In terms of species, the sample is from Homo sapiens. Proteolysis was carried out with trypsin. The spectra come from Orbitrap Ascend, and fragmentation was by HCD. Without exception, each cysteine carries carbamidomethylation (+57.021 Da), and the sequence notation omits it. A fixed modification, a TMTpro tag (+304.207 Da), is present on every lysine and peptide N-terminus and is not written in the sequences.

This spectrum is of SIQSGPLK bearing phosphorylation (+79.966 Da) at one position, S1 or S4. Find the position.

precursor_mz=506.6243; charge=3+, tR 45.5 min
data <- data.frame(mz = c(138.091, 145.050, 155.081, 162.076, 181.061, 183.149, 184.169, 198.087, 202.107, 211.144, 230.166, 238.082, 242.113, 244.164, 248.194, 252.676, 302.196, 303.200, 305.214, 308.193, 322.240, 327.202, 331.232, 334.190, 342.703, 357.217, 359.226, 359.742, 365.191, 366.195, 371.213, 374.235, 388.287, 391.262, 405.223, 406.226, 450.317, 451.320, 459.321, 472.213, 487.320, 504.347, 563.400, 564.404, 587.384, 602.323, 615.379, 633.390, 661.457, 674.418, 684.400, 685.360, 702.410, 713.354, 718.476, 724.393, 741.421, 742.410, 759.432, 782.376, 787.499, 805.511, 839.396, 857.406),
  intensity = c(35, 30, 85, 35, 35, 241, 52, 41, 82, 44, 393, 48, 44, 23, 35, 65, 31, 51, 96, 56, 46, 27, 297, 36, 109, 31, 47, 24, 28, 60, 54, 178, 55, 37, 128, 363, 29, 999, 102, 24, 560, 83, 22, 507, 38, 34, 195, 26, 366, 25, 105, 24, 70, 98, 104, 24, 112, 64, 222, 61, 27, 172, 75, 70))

The modification is assigned to S1: S(ph)IQSGPLK. Compatible with b1 at 472.213, b3 at 713.354 and y5 at 805.511: S1. Not compatible: S4.

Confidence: 99%
Fragment assignments:
155.081 internal GP
183.149 internal PL-CO
211.144 internal PL
242.113 internal SGP
305.214 tag ion
331.232 y3²⁺
359.742 y4²⁺
451.320 y1
472.213 b1
487.320 b2-H3PO4
564.404 y2
615.379 b3-H3PO4
661.457 y3
685.360 a3
702.410 b4-H3PO4
713.354 b3
718.476 y4
759.432 b5-H3PO4
782.376 b4-H2O
787.499 y5-H2O
805.511 y5
839.396 b5-H2O
857.406 b5